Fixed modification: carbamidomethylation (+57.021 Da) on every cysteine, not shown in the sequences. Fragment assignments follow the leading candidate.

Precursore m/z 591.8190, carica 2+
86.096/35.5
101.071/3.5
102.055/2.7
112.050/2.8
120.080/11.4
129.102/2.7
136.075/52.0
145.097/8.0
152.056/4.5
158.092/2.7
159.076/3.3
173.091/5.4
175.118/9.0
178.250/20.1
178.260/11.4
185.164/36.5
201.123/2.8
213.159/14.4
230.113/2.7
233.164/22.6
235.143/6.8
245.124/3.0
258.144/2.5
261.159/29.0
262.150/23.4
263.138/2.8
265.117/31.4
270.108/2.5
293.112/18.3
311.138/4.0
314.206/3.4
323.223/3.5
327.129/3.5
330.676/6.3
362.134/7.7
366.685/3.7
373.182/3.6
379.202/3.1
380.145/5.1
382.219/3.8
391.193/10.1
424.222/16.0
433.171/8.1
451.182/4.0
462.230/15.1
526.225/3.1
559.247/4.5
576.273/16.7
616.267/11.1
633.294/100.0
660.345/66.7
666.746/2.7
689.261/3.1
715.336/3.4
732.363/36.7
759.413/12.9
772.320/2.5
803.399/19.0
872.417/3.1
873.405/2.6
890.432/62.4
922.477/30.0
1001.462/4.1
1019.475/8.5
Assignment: no confident match

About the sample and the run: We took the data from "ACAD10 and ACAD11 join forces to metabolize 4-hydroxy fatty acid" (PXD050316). The sample originates from Homo sapiens. The sample: material: cell lysate affinity pull-down; extract: anti-HA pull-down. The sample was digested using trypsin. The peptide ions were fragmented by HCD; the mass spectrometer was Orbitrap Fusion Lumos.